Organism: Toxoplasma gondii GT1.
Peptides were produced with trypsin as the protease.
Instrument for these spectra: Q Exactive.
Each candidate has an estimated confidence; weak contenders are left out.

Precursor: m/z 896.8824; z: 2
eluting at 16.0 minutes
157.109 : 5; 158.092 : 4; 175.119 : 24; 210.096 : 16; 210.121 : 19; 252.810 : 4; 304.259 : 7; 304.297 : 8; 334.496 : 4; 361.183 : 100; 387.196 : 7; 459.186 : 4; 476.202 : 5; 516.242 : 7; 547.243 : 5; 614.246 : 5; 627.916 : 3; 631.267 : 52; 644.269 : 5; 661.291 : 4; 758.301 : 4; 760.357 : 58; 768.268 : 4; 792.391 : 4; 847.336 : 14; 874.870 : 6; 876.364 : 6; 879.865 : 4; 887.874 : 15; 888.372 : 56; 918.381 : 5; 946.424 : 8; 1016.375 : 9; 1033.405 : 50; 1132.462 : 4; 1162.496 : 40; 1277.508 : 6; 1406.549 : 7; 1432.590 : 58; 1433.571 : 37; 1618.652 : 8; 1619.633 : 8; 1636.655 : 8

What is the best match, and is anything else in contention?
RTEEDSEADVNADGER
Probability correct: 99%

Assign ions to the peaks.
y1-H2O 157.11
y1-NH3 158.09
y1 175.12
y3 361.18
b3 387.20
y4-NH3 459.19
y4 476.20
b4 516.24
y5 547.24
b5-NH3 614.25
b5 631.27
y6-NH3 644.27
y6 661.29
y7 760.36
b7 847.34
precursor-H2O++ 887.87
precursor-NH3++ 888.37
b8 918.38
y9 946.42
b9-NH3 1016.38
b9 1033.41
b10 1132.46
y11 1162.50
y12 1277.51
y13 1406.55
b13 1432.59
b15 1618.65
y15-NH3 1619.63
y15 1636.66